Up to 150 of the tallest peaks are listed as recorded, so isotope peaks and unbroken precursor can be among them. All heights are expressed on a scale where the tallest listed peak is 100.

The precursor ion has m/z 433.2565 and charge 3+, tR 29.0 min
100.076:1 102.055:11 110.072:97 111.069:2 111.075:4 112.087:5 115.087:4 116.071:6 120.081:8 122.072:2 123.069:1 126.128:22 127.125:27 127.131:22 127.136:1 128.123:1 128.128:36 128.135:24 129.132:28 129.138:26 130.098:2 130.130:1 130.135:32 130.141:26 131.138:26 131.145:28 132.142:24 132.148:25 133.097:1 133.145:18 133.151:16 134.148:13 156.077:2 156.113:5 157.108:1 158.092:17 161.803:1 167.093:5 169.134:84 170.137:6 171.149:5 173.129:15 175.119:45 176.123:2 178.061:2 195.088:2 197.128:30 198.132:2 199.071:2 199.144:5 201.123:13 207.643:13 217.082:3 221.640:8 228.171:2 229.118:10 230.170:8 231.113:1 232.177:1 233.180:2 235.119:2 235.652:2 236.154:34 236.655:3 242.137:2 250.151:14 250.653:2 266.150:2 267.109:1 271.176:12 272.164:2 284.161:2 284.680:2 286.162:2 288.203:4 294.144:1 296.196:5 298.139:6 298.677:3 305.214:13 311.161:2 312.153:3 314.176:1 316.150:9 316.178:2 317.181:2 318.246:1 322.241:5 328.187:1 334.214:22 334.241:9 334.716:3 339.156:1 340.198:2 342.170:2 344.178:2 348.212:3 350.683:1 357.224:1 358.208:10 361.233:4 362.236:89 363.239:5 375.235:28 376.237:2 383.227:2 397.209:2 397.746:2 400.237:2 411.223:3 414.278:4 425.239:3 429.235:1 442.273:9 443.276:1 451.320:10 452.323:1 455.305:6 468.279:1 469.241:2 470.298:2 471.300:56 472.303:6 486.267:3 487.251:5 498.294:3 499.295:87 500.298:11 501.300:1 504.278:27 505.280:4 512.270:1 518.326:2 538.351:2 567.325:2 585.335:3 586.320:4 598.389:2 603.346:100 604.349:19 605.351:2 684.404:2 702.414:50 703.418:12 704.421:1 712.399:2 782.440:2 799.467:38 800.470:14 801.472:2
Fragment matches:
ion	m/z
imm E	102.055
imm H	110.072
imm H M+1	111.075
imm R-17	112.087
reporter ion	126.128
reporter ion	127.125
reporter ion	127.131
reporter ion	127.136
reporter ion	128.123
reporter ion	128.128
reporter ion	128.135
reporter ion	129.132
reporter ion	129.138
reporter ion	130.130
reporter ion	130.135
reporter ion	130.141
reporter ion	131.138
reporter ion	131.145
reporter ion	132.142
reporter ion	132.148
reporter ion	133.145
reporter ion	133.151
reporter ion	134.148
y1-18	157.108
y1-17	158.092
int. PV-28	169.134
int. PV-28 M+1	170.137
int. VV-28	171.149
int. SL-28	173.129
y1	175.119
y1 M+1	176.123
int. PV	197.128
int. PV M+1	198.132
int. ES-18	199.071
int. VV	199.144
int. SL	201.123
int. ES	217.082
int. VE	229.118
int. HP	235.119
b2^2	250.151
b2^2 M+1	250.653
y2-17	271.176
y2	288.203
int. PVV	296.196
int. VES-18	298.139
b3^2	298.677
cleaved tag	305.214
int. VES	316.150
int. VVE	328.187
a1	334.241
b4^2	348.212
y3-18	357.224
y3-17	358.208
b1	362.236
b1 M+1	363.239
y3	375.235
y3 M+1	376.237
b5^2	397.746
y7^2	400.237
int. PVVE	425.239
int. VESL	429.235
a2	471.300
a2 M+1	472.303
y4-18	486.267
y4-17	487.251
b2	499.295
b2 M+1	500.298
b2 M+2	501.300
y4	504.278
y4 M+1	505.280
int. PVVES	512.270
y5-18	585.335
y5-17	586.320
y5	603.346
y5 M+1	604.349
y5 M+2	605.351
y6-18	684.404
y6	702.414
y6 M+1	703.418
y6 M+2	704.421
y7-17	782.440
y7	799.467
y7 M+1	800.470
y7 M+2	801.472
Putative peptide: [+304.2071]-GHPVVESLR [0.99]
Formula: C51[13C]7H97N15[15N]2O16; Theoretical neutral mass: 1296.7475 Da; Mass error: +0.2 ppm; Share of listed intensity explained: 86%; Bond coverage: 8 of 8; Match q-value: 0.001; Measured neutral mass: 1296.748 Da; Cleavage: one end was not made by the enzyme

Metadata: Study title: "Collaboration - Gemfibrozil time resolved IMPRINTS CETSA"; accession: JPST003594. Biological source: Homo sapiens. Protein digestion was performed with trypsin. Mass spectrometer Q Exactive, fragmentation HCD.